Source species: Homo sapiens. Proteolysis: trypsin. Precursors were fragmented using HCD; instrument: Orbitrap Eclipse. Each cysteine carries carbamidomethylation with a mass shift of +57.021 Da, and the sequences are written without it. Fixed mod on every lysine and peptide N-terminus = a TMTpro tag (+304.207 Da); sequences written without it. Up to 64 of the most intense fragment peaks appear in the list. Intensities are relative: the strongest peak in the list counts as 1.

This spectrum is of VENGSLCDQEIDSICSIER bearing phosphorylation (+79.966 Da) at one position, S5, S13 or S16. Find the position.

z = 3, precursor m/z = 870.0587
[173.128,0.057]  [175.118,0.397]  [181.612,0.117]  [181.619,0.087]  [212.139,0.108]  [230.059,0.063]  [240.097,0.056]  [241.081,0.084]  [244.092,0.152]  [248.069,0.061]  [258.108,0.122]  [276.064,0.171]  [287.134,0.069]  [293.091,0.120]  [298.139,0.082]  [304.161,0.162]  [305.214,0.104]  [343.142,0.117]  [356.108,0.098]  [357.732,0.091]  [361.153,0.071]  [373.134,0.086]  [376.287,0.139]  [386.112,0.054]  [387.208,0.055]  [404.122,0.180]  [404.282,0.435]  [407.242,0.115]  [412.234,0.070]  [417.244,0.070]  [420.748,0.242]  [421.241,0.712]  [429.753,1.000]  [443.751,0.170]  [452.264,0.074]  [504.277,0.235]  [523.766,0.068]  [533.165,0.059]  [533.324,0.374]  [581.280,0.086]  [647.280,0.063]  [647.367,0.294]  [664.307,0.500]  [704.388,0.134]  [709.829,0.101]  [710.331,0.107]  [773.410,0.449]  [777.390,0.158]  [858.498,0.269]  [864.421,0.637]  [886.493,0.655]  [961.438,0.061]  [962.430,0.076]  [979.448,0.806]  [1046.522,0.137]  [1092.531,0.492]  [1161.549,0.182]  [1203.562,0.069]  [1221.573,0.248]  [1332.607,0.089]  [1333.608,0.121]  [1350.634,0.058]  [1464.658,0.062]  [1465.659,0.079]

The site is S5, that is, VENGS(ph)LCDQEIDSICSIER. y7 at 864.421, y8 at 979.448 and y9 at 1092.531: consistent with S5, not with S13. When tested against y5 at 664.307, y7 at 864.421 and y8 at 979.448, the placement at S5 holds and the placement at S16 does not.

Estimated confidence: 0.99
Peak identities:
m/z 175.118: y1
m/z 230.059: internal-CS-H2O
m/z 240.097: internal-QE-H2O
m/z 244.092: internal-EN
m/z 248.069: internal-CS
m/z 258.108: internal-QE
m/z 276.064: internal-CD
m/z 287.134: y2-NH3
m/z 304.161: y2
m/z 305.214: cleaved tag
m/z 343.142: internal-SIC-H2O
m/z 361.153: internal-SIC
m/z 373.134: internal-DQE
m/z 376.287: a1
m/z 404.122: internal-CDQ
m/z 404.282: b1
m/z 417.244: y3
m/z 504.277: y4
m/z 533.165: internal-CDQE
m/z 533.324: b2
m/z 647.280: y5-NH3
m/z 647.367: b3
m/z 664.307: y5
m/z 704.388: b4
m/z 773.410: b5-H3PO4
m/z 777.390: y6
m/z 864.421: y7
m/z 886.493: b6-H3PO4
m/z 961.438: y8-H2O
m/z 962.430: y8-NH3
m/z 979.448: y8
m/z 1046.522: b7-H3PO4
m/z 1092.531: y9
m/z 1161.549: b8-H3PO4
m/z 1203.562: y10-H2O
m/z 1221.573: y10
m/z 1332.607: y11-NH3
m/z 1333.608: y11-NH3 M+1
m/z 1464.658: y12
m/z 1465.659: y12 M+1